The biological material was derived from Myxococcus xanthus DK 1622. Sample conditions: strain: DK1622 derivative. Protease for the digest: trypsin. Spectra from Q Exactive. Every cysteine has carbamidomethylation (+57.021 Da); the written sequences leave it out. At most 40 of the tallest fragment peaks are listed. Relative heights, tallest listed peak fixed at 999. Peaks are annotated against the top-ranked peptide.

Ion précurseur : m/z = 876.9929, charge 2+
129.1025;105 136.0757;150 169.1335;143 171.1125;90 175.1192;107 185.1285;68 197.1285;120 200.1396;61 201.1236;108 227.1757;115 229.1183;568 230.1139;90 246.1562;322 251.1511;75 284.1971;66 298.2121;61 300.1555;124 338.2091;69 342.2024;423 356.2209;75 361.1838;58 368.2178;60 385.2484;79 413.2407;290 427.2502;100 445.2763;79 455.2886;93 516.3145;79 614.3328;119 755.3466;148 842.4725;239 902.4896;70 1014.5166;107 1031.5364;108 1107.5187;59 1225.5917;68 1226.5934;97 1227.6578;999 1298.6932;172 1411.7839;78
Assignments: {"y4+": 445.2763, "y5+": 516.3145, "y9+": 902.4896, "y10+": 1031.5364, "y12+": 1227.6578, "y12++": 614.3328, "y13+": 1298.6932, "y14+": 1411.7839, "b2+": 229.1183, "b3+": 342.2024, "b4+": 455.2886, "y1-H2O+": 129.1025, "y10-NH3+": 1014.5166, "a2+": 201.1236, "internal PV-CO": 169.1335, "internal LA": 185.1285, "internal PV": 197.1285, "internal IL": 227.1757, "internal ILA": 298.2121, "internal EIL-H2O": 338.2091, "internal EIL": 356.2209}
Ranking:
1) VEILAPVEDASLAAQVK, 0.99
Formula: C78H133N19O26
Error: +2.5 ppm
Intensity explained: 62%
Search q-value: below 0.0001
Source protein: Polyphosphate kinase (ppk, Q1DG84)
Protein positions: 647-663
Measured neutral mass: 1751.971 Da